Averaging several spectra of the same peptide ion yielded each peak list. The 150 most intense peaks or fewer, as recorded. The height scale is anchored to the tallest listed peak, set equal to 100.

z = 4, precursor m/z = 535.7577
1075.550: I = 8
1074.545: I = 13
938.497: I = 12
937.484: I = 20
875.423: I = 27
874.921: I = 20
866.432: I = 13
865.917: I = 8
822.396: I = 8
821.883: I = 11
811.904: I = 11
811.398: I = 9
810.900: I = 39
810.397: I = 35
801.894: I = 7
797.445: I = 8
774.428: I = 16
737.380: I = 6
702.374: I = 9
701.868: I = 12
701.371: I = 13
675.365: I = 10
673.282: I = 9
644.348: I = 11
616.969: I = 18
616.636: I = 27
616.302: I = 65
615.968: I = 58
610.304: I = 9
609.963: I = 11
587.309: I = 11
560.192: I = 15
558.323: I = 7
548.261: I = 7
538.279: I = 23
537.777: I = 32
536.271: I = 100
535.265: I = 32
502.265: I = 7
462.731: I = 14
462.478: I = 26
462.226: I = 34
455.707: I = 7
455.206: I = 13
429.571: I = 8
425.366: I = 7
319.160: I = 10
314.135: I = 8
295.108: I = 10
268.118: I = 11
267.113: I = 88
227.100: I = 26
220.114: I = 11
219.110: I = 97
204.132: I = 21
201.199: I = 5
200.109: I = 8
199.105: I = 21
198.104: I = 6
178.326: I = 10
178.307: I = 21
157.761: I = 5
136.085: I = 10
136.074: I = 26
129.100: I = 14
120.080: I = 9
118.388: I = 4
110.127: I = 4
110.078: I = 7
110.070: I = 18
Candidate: YMPESMDIVHYVDKLDGK (confidence 0.99)
Mods: none
Theoretical neutral mass: 2139.0017 Da
Backbone bonds with an ion: 12 of 17
Source protein: Glutaredoxin 2 (grxB, P0AC59)
Protein positions: 58-75
Order not fixed by the main ion series: Y1-M2, S5-M6, D13-L15, G17-K18
Annotation:
imm(H) 110.070
y1-H2O 129.100
imm(Y) 136.074
int(PE-CO) 199.105
int(PE-CO) isotope 200.109
y2 204.132
int(PE) 227.100
a2 267.113
a2 isotope 268.118
b2 295.108
int(PES) 314.135
y3 319.160
y11 3+ 429.571
y16 4+ 462.226
y16 4+ isotope 462.478
y16 4+ 2nd isotope 462.731
y9 2+ 537.777
y9 2+ isotope 538.279
int(PESMD) 560.192
y10 2+ 587.309
y16 3+ 615.968
y16 3+ isotope 616.302
y16 3+ 2nd isotope 616.636
y16 3+ 3rd isotope 616.969
int(PESMDI) 673.282
y6 675.365
y12 2+ 701.371
y12 2+ isotope 701.868
y12 2+ 2nd isotope 702.374
y7 774.428
y14-NH3 2+ 801.894
y14 2+ 810.397
y14 2+ isotope 810.900
y14 2+ 2nd isotope 811.398
y14 2+ 3rd isotope 811.904
y15-H2O 2+ 865.917
y15-H2O 2+ isotope 866.432
y15 2+ 874.921
y15 2+ isotope 875.423
y8 937.484
y8 isotope 938.497
y9 1074.545
y9 isotope 1075.550

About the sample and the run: Organism: Escherichia coli. The data were collected using HCD fragmentation.